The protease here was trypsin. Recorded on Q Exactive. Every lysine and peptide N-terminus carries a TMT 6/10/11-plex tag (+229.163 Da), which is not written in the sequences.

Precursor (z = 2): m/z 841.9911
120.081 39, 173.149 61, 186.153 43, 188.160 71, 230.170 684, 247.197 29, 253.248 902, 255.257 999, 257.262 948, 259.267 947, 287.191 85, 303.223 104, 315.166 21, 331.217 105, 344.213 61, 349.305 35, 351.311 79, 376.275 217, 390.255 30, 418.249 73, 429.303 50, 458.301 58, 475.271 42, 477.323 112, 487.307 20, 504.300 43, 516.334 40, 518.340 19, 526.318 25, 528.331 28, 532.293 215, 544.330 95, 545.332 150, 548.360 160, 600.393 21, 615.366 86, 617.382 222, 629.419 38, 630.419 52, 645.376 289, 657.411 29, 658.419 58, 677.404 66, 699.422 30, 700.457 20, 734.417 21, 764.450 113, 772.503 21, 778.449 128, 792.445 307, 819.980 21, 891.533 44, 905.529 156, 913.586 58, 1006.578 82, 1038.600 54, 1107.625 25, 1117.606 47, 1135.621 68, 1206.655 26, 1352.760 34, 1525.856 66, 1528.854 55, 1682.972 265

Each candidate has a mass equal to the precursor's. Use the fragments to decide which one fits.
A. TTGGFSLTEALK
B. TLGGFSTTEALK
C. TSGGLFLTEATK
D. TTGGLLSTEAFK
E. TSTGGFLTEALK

Option C. A count of matched b and y ions gives 3 for A, 5 for B, 18 for C, 3 for D and 4 for E.

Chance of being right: 99%
Fragment assignments: imm F = 120.081; whole tag = 230.170; a1 = 303.223; int. SGGL = 315.166; b1 = 331.217; y1 = 376.275; a2 = 390.255; b2 = 418.249; b3 = 475.271; y2 = 477.323; a4 = 504.300; b4 = 532.293; y3 = 548.360; a5 = 617.382; b5 = 645.376; y4 = 677.404; a6 = 764.450; y5 = 778.449; b6 = 792.445; y6 = 891.533; b7 = 905.529; b8 = 1006.578; y7 = 1038.600; a9 = 1107.625; b9-H2O = 1117.606; b9 = 1135.621; b10 = 1206.655; y11 = 1352.760; p = 1682.972